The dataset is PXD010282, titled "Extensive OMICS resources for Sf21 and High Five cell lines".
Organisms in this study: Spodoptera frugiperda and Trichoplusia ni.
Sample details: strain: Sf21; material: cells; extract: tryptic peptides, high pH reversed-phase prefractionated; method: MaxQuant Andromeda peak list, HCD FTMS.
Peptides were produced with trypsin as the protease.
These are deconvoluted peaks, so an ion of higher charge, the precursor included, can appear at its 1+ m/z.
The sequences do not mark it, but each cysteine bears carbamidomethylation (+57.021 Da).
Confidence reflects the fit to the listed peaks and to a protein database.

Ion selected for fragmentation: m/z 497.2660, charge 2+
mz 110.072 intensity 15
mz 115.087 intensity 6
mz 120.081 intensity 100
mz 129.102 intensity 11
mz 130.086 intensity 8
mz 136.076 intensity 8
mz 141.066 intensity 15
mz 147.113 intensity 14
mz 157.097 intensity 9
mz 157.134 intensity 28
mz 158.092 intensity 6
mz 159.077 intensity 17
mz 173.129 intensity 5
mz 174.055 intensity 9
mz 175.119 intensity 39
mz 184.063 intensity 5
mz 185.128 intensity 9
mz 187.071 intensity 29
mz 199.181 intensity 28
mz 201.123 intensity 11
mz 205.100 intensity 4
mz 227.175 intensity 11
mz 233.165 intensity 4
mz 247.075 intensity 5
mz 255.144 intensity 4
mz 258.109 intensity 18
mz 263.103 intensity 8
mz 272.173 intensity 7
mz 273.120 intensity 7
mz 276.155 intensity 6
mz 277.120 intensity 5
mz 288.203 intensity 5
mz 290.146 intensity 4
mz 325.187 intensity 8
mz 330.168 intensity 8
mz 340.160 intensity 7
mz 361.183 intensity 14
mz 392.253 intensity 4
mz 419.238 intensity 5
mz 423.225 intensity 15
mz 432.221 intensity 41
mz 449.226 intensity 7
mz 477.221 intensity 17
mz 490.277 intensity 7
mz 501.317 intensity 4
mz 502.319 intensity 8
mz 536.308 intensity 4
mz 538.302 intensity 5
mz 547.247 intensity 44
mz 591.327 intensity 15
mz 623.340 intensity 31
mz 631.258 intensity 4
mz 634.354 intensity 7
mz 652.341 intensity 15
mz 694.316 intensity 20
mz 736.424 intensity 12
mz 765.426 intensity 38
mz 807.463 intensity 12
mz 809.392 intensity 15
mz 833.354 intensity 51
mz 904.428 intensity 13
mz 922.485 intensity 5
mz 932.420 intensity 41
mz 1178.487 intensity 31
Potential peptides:
  ADAISIFEK [0.99]
Chemical formula: C45H72N10O15 | Backbone bonds with an ion: 8 of 8 | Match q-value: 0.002 | Neutral mass: 992.517 Da | Specificity: one end was not made by the enzyme | Order not fixed by the main ion series: none
What each peak is: imm. F (120.08) | y5 (623.34) | b2 (187.07) | b3 (258.11) | a2 (159.08) | y3 (423.23) | y1 (147.11) | y7 (807.46) | y6 (736.42) | y1-H2O (129.10) | y1-NH3 (130.09) | y2 (276.16) | y8 (922.49) | y4 (536.31)